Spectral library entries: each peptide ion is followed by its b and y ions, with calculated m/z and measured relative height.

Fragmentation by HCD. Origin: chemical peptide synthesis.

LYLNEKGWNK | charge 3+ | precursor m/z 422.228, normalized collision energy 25
147.11 46 y1
261.16 33 y2
277.15 146 b2
316.68 3 y5^2+
381.20 9 y6^2+
390.24 3 b3
438.22 177 y7^2+
447.24 10 y3
494.76 999 y8^2+
502.76 2 b8^2+
504.26 100 y4
559.79 2 b9^2+
576.30 948 y9^2+
632.35 55 y5
761.39 66 y6
875.44 126 y7
988.52 12 y8

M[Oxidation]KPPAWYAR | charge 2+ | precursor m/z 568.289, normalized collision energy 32
175.12 28 y1
246.16 6 y2
276.14 161 b2
373.19 10 b3
382.20 74 y6^2+
409.22 15 y3
430.72 491 y7^2+
494.77 13 y8^2+
541.28 3 b5
595.30 24 y4
666.34 32 y5
727.36 4 b6
763.39 171 y6
860.44 999 y7
988.54 13 y8

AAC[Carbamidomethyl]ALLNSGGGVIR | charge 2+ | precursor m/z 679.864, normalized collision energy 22
143.08 20 b2
175.12 132 y1
288.20 138 y2
303.11 309 b3
374.15 365 b4
387.27 25 y3
444.29 67 y4
487.23 686 b5
501.31 112 y5
558.34 321 y6
600.32 559 b6
608.83 537 y12^2+
644.35 46 y13^2+
645.37 362 y7
714.36 97 b7
759.41 999 y8
801.39 112 b8
858.41 16 b9
872.49 955 y9
915.44 24 b10
972.46 23 b11
985.58 388 y10
1056.62 242 y11
1071.53 66 b12
1184.61 56 b13
1216.65 20 y12

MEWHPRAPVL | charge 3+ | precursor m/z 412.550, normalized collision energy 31
132.10 610 y1
261.09 180 b2
395.24 149 y7^2+
419.19 297 b6^2+
454.71 282 b7^2+
503.24 118 b8^2+
652.41 999 y6
789.47 140 y7
908.42 97 b7

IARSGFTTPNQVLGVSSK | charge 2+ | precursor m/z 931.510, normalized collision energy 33
147.11 50 y1
185.13 8 b2
234.14 70 y2
321.18 196 y3
341.23 9 b3
420.25 50 y4
477.27 195 y5
523.27 13 b10^2+
587.30 123 b11^2+
590.35 127 y6
632.35 29 b6
636.84 65 b12^2+
689.42 50 y7
721.89 28 b14^2+
733.40 32 b7
771.43 11 b15^2+
834.45 220 b8
931.50 999 b9
931.52 999 y9
1028.57 81 y10
1045.54 52 b10
1173.60 80 b11
1272.67 96 b12
1385.75 77 b13
1442.78 42 b14
1541.84 43 b15
1628.88 12 b16

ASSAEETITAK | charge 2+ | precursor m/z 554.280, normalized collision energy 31
147.11 146 y1
159.08 623 b2
218.15 121 y2
246.11 61 b3
317.15 39 b4
319.20 351 y3
396.21 43 y7^2+
431.73 56 y8^2+
432.28 125 y4
446.19 22 b5
475.25 111 y9^2+
518.76 58 y10^2+
533.33 304 y5
662.37 628 y6
791.41 999 y7
862.45 512 y8
949.48 684 y9
1036.52 92 y10

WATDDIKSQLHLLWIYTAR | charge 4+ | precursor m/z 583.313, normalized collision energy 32
175.12 118 y1
246.16 55 y2
255.64 43 y4^2+
258.12 157 b2
312.18 27 y5^2+
347.20 267 y3
359.17 40 b3
405.22 47 y6^2+
432.55 32 b11^3+
461.76 8 y7^2+
470.25 33 b12^3+
474.20 6 b4
507.94 6 b13^3+
510.27 999 y4
518.30 8 y8^2+
543.65 28 y13^3+
581.34 122 y14^3+
586.83 81 y9^2+
589.23 51 b5
619.68 33 y15^3+
623.35 650 y5
643.37 20 y10^2+
648.32 70 b11^2+
658.03 53 y16^3+
691.71 166 y17^3+
702.31 9 b6
704.86 60 b12^2+
707.40 102 y11^2+
715.39 257 y18^3+
750.92 280 y12^2+
761.41 82 b13^2+
809.43 967 y6
814.97 202 y13^2+
854.45 21 b14^2+
871.51 45 y14^2+
910.99 8 b15^2+
922.51 478 y7
929.02 34 y15^2+
986.54 52 y16^2+
1035.60 190 y8
1158.58 8 b10
1172.66 43 y9

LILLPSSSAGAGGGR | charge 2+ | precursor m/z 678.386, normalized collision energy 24
175.12 2 y1
227.18 257 b2
289.16 3 y3
340.26 531 b3
346.18 8 y4
417.22 3 y5
452.22 213 y11^2+
453.34 141 b4
474.24 14 y6
508.76 102 y12^2+
545.28 16 y7
550.40 4 b5
565.30 28 y13^2+
621.84 7 y14^2+
632.31 18 y8
637.43 3 b6
719.34 16 y9
724.46 2 b7
806.38 27 y10
903.43 999 y11
939.55 2 b10
1010.59 2 b11
1016.51 81 y12
1129.60 97 y13
1181.65 2 b14

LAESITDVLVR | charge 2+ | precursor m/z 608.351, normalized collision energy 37
175.12 664 y1
185.13 791 b2
314.17 187 b3
387.27 187 y3
486.34 537 y4
601.37 340 y5
702.41 999 y6
815.50 204 y7
902.53 918 y8
1031.57 523 y9
1102.61 349 y10

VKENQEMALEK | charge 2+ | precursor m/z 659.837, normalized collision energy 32
147.11 455 y1
228.17 383 b2
276.16 282 y2
357.21 222 b3
364.68 9 b6^2+
389.24 192 y3
430.20 12 b7^2+
460.28 245 y4
465.72 24 b8^2+
471.26 33 b4
546.26 8 y9^2+
591.32 192 y5
599.31 32 b5
610.30 999 y10^2+
720.36 171 y6
728.36 60 b6
848.42 111 y7
859.40 49 b7
930.43 162 b8
962.46 395 y8
1043.52 110 b9
1091.50 976 y9
1172.56 80 b10
1219.60 38 y10

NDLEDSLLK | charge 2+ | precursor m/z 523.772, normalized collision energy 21
147.11 147 y1
230.08 804 b2
260.20 89 y2
343.16 397 b3
373.28 26 y3
409.24 53 y7^2+
460.31 71 y4
466.75 65 y8^2+
472.20 81 b4
575.34 344 y5
587.23 18 b5
674.26 13 b6
704.38 978 y6
787.35 22 b7
817.47 999 y7
900.43 23 b8
932.49 163 y8

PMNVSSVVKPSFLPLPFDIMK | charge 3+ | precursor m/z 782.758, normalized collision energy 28
147.11 77 y1
229.10 300 b2
278.15 80 y2
343.14 404 b3
375.70 31 y6^2+
391.24 73 y3
432.24 19 y7^2+
442.21 365 b4
480.76 224 y8^2+
506.26 30 y4
520.28 28 b10^2+
529.24 119 b5
537.31 33 y9^2+
563.80 21 b11^2+
616.28 54 b6
637.33 64 b12^2+
693.88 169 b13^2+
702.88 163 y12^2+
715.34 140 b7
742.40 35 b14^2+
750.39 454 y6
766.93 149 y13^2+
798.94 34 b15^2+
814.41 312 b8
816.47 68 y14^2+
863.47 75 y7
866.00 51 y15^2+
909.52 153 y16^2+
942.51 68 b9
953.03 519 y17^2+
960.52 999 y8
978.52 36 b18^2+
1002.57 176 y18^2+
1059.59 508 y19^2+
1073.61 114 y9
1125.11 131 y20^2+
1126.59 31 b11
1220.67 32 y10
1273.66 25 b12
1307.71 36 y11
1386.74 109 b13
1404.76 320 y12